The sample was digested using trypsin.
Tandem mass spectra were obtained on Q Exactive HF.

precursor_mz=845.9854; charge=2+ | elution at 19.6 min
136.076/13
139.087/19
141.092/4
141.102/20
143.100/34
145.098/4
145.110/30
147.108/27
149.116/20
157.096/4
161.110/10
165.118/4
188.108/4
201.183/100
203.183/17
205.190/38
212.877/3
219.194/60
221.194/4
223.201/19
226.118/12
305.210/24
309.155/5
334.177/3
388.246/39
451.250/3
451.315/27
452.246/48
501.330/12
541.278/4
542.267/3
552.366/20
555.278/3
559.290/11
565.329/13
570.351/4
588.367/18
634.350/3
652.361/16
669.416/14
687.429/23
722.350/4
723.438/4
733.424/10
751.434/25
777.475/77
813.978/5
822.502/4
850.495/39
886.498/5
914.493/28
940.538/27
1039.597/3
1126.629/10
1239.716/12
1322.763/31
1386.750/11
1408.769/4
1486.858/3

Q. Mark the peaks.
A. y1 (451.315), y2 (552.366), y4 (777.475), y5 (940.538), y6 (1039.597), y7 (1126.629), y8 (1239.716), b1 (452.246), b2 (565.329), b3 (652.361), b4 (751.434), b5 (914.493), b2-CH4SO (501.330), b3-CH4SO (588.367), b3-H2O (634.350), b4-CH4SO (687.429), b4-H2O (733.424), b5-CH4SO (850.495), a4 (723.438), a5 (886.498), p-CH4SO^2 (813.978), Y immonium (136.076), whole tag (305.210)

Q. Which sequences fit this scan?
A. [+304.2054]-M[+15.9949]LSVYPQTK[+304.2054], probability 99%

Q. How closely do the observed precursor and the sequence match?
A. The computed m/z is 845.9865; the error is therefore -1.3 ppm.

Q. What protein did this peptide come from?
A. Hemoglobin, alpha embryonic 5 (A0A3Q1EWQ7), residues 33 to 41.

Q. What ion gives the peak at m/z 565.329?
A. That's b2 at m/z 565.329, in other words the first 2 residues (ML), charge 1+.

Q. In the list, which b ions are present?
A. b1, b2, b3, b4 and b5.